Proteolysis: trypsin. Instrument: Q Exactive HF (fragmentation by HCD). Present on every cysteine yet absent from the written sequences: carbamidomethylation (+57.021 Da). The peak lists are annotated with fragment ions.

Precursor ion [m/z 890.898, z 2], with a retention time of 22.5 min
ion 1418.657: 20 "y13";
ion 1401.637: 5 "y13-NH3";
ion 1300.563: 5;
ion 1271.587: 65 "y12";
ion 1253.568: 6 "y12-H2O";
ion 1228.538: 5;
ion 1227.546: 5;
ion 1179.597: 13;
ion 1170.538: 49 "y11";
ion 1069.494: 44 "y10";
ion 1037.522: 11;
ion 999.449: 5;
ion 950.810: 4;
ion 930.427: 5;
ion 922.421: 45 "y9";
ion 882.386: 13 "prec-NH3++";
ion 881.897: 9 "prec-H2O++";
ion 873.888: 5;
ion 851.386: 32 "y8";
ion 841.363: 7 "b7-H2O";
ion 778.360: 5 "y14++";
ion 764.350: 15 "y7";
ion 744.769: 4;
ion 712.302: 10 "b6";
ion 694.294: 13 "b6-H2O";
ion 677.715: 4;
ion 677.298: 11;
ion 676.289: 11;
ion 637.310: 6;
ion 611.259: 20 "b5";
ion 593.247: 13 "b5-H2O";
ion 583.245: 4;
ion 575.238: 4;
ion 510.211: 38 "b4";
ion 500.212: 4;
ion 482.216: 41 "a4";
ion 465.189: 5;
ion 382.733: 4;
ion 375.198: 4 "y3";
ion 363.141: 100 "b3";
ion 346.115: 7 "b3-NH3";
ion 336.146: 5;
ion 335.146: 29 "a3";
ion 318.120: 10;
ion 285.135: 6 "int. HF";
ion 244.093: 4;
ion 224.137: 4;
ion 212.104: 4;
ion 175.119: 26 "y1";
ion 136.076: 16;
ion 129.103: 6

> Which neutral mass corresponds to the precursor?
1779.781 Da, where the mass equals 2 times (m/z − 1.00728).

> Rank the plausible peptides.
1) (-17.03)-QNHFTTFASSSTNAER, very strong, 99%

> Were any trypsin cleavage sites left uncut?
No site was missed.

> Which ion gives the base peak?
m/z 363.141 is b3: the first 3 residues (QNH), charge 1+.